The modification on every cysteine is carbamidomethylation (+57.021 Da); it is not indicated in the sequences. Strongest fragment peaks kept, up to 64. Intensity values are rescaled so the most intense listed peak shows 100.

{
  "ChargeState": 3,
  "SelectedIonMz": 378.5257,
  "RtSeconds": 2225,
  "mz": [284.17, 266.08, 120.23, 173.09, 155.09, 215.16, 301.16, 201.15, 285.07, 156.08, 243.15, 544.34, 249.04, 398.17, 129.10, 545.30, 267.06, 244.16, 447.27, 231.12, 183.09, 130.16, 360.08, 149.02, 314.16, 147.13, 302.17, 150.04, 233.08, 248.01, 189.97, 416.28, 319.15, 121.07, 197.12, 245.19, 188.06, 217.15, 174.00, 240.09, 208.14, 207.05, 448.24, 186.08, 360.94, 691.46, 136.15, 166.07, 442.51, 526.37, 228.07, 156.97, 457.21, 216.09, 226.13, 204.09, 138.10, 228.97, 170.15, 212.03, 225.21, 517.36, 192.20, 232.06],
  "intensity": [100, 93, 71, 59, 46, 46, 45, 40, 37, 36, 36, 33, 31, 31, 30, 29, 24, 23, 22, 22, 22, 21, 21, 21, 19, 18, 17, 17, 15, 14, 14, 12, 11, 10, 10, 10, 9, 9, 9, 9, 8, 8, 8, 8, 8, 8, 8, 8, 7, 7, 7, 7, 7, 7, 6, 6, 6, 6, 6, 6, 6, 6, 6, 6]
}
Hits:
  LEAEFPYHK	0.99
Mods: none; Chemical formula: C54H76N12O15; Precursor error: -0.0 ppm; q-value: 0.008; Protein match: Late sexual development protein (FOXG_13854, A0A0J9VWV5); Position in protein: 310-318; Measured neutral mass: 1132.555 Da; Order taken from the database: L1-E2
Peak assignments: 120.23 [imm(F)], 129.10 [y1-H2O], 136.15 [imm(Y)], 147.13 [y1], 215.16 [a2], 225.21 [b2-H2O], 243.15 [b2], 266.08 [y2-H2O], 284.17 [y2], 314.16 [b3], 447.27 [y3], 448.24 [y3 isotope], 544.34 [y4], 691.46 [y5]

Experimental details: Sample source (organism): Fusarium oxysporum f. sp. lycopersici 4287. Conditions of this sample: strain: 4287; extract: secreted proteins, 3 kDa cutoff concentrate, in-gel trypsin digest. Digestion was done with trypsin. The spectra were recorded on LTQ Orbitrap Elite. MS2 resolution: low (0.5 m/z tolerance).